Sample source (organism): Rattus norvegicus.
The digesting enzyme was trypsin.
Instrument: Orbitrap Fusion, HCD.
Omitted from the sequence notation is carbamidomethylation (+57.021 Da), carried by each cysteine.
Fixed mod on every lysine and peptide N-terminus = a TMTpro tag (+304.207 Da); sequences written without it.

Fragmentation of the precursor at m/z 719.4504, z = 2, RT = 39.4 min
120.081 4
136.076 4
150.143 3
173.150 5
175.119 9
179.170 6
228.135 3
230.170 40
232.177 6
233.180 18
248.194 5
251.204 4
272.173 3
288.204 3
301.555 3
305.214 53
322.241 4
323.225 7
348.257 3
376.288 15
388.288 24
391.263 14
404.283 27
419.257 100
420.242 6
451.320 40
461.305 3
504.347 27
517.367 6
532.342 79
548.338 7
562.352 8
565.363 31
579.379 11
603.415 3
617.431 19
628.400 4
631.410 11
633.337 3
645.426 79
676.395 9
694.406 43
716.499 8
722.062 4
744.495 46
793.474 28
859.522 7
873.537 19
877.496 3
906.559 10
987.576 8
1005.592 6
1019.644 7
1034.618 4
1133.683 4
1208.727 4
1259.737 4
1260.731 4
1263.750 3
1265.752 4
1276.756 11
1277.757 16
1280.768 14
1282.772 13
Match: NILVENK - 65%; or NLLVENK - 35%
Measured neutral mass: 1436.886 Da
Fragment assignments (best match):
305.21: whole tag
391.26: a1
419.26: b1
451.32: y1
504.35: a2
532.34: b2
548.34: y2-NH3
565.36: y2
617.43: a3
628.40: b3-NH3
645.43: b3
676.40: y3-H2O
694.41: y3
716.50: a4
744.50: b4
793.47: y4
873.54: b5
906.56: y5
987.58: b6
1019.64: y6